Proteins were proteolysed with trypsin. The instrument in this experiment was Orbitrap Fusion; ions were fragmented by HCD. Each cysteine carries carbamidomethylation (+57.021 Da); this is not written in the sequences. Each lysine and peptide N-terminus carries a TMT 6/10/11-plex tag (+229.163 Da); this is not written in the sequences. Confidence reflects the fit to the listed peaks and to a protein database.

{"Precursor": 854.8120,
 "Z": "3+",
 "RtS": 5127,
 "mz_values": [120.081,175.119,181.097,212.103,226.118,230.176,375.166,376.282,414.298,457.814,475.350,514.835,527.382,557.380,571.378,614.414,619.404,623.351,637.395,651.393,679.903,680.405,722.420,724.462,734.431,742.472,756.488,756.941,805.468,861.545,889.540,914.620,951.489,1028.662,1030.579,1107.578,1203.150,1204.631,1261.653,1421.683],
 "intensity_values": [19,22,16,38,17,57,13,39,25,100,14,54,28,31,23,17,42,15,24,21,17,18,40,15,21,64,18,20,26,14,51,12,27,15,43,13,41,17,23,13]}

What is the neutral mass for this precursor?
Subtract 1.00728 from the m/z and multiply the result by 3: 2561.414 Da.

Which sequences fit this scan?
LKVDNLCGPGVNDVSFTLR
How sure: 0.99
Close rivals: -

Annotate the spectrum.
b4++: 457.814
b5++: 514.835
y6: 722.420
internal GPG: 212.103
y8: 951.489
y12: 1261.653
b6++: 571.378
y1: 175.119
b7++: 651.393
b10++: 756.941
immonium F: 120.081
b8++ isotope: 680.405
b8++: 679.903
y11: 1204.631
y5: 623.351
b5: 1028.662
y13: 1421.683
y10: 1107.578
b4: 914.620

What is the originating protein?
Ribose import ATP-binding protein RbsA 1 (rbsA1, Q8XAW7), residues 258 to 276.